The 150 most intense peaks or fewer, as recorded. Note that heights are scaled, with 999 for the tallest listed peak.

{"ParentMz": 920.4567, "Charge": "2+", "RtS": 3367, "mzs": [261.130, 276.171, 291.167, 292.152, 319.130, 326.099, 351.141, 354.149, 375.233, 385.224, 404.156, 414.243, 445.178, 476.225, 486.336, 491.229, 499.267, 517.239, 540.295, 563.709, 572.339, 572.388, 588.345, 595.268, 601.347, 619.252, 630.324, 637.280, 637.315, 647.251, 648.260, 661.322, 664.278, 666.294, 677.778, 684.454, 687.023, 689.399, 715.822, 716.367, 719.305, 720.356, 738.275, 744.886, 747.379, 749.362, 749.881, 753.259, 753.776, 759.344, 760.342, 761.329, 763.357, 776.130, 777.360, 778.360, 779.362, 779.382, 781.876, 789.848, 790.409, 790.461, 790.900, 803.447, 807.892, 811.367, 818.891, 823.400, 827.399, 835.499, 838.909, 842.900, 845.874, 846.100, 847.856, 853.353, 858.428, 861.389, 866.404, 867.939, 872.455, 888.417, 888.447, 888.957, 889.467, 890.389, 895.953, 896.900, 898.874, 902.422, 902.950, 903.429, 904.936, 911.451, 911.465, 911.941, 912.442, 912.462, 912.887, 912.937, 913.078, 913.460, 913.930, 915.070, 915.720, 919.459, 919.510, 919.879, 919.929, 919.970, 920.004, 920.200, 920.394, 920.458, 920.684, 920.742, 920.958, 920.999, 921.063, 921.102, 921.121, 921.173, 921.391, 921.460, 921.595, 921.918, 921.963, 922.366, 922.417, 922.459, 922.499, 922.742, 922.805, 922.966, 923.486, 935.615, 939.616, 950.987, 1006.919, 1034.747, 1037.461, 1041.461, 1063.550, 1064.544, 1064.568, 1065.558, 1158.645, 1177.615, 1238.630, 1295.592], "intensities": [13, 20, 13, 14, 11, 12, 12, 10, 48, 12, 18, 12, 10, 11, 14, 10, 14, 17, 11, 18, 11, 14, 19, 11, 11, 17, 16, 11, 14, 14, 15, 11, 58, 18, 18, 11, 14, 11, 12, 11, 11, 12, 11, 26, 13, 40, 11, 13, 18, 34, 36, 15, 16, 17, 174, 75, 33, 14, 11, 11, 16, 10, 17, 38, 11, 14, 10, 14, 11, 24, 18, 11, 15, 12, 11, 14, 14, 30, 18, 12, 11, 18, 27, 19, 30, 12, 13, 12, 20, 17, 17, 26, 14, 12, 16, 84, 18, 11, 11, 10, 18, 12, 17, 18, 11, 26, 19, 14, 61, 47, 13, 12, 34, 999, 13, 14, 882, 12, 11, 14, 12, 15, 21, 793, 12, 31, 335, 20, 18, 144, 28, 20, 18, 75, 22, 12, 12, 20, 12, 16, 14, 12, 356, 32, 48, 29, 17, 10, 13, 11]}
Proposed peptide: LM[+15.9949]SNW[+15.9949]LPYNTNVLSR (confidence 40%)
Measured neutral mass: 1838.899 Da
Fragment matches: b2 at 261.130; y3 at 375.233; SNW[+15.9949] internal at 404.156; b4-17 at 445.178; SNW[+15.9949]L internal at 517.239; y5 at 588.345; b5-17 at 647.251; b5 at 664.278; y6 at 689.399; a6 at 749.362; b6-18 at 759.344; b6-17 at 760.342; b6 at 777.360; b6 13C at 778.360; b6 13C2 at 779.362; y13-17^2 at 781.876; y13^2 at 790.409; y7 at 803.447; precursor-18^2 at 911.451; precursor-17^2 at 911.941; precursor-17^2 13C at 912.442; precursor-17^2 13C2 at 912.937; precursor^2 at 920.458; precursor^2 13C at 920.958; b8 at 1037.461; y9 at 1063.550; y9 13C at 1064.544; y10-18 at 1158.645

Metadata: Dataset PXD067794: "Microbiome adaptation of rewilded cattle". The sample material stems from Bos taurus. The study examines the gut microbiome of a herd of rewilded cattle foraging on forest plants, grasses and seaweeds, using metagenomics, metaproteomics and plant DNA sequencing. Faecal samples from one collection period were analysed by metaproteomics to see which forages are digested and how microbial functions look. Sample conditions: material: feces; setting: rewilded free-ranging herd, forest and coastal foraging; extract: microbial cell protein, in-gel tryptic digest. Peptides were generated by digestion with trypsin. Acquisition instrument: timsTOF Pro.